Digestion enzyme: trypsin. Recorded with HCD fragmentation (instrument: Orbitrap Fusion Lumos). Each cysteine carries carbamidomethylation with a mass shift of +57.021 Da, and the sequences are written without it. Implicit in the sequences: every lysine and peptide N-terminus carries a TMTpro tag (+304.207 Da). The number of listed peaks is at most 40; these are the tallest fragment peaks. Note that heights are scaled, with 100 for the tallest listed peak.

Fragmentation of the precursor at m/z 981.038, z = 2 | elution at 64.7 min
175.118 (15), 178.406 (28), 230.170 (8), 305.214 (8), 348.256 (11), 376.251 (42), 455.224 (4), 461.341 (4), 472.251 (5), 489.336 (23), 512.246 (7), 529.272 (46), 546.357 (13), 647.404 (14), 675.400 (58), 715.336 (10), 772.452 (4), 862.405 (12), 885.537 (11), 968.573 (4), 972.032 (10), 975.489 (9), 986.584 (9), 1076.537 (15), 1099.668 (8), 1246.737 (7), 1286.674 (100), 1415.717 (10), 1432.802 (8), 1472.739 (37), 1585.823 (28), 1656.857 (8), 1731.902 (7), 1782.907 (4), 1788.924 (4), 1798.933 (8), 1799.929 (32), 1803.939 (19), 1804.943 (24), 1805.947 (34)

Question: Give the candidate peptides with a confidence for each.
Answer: ALGEPITLFGEGPAER
Confidence: near certain

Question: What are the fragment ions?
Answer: 175.118 (y1) | 305.214 (cleaved tag) | 348.256 (a1) | 376.251 (b1) | 455.224 (y4-NH3) | 461.341 (a2) | 472.251 (y4) | 489.336 (b2) | 512.246 (y5-NH3) | 529.272 (y5) | 546.357 (b3) | 647.404 (a4) | 675.400 (b4) | 715.336 (y7) | 772.452 (b5) | 862.405 (y8) | 885.537 (b6) | 968.573 (b7-H2O) | 972.032 (prec-H2O 2+) | 975.489 (y9) | 986.584 (b7) | 1076.537 (y10) | 1099.668 (b8) | 1246.737 (b9) | 1286.674 (y12) | 1415.717 (y13) | 1432.802 (b11) | 1472.739 (y14) | 1585.823 (y15)

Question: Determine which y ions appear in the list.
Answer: y1, y4, y5, y7, y8, y9, y10, y12, y13, y14 and y15.